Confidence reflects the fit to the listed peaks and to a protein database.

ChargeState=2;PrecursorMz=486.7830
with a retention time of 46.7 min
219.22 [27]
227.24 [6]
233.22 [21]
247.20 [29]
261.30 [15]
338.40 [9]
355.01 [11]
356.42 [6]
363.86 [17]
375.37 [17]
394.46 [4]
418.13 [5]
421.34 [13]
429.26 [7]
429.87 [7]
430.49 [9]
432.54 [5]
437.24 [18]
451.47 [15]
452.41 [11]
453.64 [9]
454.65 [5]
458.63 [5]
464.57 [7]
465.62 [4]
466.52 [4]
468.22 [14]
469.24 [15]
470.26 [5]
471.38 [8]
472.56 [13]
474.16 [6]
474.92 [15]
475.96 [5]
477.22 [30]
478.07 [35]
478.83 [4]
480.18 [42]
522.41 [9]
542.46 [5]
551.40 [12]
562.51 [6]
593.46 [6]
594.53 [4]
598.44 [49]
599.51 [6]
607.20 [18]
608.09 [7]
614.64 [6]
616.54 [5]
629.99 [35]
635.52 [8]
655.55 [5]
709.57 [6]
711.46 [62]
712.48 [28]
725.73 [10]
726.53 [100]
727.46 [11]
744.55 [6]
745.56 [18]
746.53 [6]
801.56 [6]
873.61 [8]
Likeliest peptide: VFQFLNAK[Label:13C(6)] - very strong, 98%
Formula: C41[13C]6H71N11O11 | Precursor error: -2.2 ppm | Matched intensity: 39% | Order not fixed by the main ion series: N6-K8
Identified fragments: 726.53 is y6; 598.44 is y5; 478.07 is p-H2O++; 247.20 is b2; 219.22 is a2; 437.24 is y7++; 375.37 is b3; 363.86 is y6++; 451.47 is y4; 727.46 is y6 M+1; 338.40 is y3; 522.41 is b4; 873.61 is y7; 635.52 is b5; 599.51 is y5 M+1; 709.57 is y6-NH3

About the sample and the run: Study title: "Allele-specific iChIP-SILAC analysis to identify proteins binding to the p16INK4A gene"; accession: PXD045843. Sample species: Homo sapiens. Sample details: strain: HCT116; material: cells; treatment: anti-FLAG immunoprecipitation (iChIP of p16INK4A locus). Enzymatic digestion was performed using trypsin. The spectra come from LTQ Orbitrap Velos, and fragmentation was by CID. Fragment masses are of low resolution, good to about 0.5 m/z.